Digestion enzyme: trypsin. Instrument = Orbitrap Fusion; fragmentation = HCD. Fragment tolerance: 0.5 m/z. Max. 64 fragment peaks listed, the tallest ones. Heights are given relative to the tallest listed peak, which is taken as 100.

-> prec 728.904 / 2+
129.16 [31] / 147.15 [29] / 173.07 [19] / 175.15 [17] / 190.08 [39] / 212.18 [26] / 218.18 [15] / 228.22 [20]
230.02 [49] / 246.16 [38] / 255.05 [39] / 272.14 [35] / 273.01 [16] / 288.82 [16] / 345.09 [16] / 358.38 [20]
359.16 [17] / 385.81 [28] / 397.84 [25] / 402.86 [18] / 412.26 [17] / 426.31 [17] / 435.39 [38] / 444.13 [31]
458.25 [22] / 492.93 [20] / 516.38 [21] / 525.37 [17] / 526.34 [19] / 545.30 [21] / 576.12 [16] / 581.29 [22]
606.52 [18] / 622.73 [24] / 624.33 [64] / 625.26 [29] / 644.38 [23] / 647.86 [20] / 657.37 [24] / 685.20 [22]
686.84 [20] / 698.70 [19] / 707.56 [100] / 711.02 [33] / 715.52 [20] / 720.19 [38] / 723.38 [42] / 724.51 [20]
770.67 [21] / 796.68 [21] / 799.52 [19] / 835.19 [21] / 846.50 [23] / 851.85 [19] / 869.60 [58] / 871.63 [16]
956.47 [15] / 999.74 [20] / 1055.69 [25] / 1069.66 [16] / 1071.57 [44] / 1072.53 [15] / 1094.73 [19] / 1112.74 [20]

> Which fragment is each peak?
y1-H2O = 129.16, y1 = 147.15, y2-H2O = 228.22, y2 = 246.16, b2-H2O = 255.05, y3 = 345.09, y8 2+ = 435.39, y4 = 458.25, y9 2+ = 492.93, y6 = 644.38, b6 = 685.20, precursor-H2O 2+ = 720.19, y8 = 869.60, y10 = 1071.57, y10 isotope = 1072.53

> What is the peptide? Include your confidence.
{"(carb)-TQLSDPKADLVVK": "fairly confident"}

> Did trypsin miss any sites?
1, after K7.

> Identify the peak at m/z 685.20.
m/z 685.20 is assigned as b6, that is, the first 6 residues (TQLSDP), charge 1+.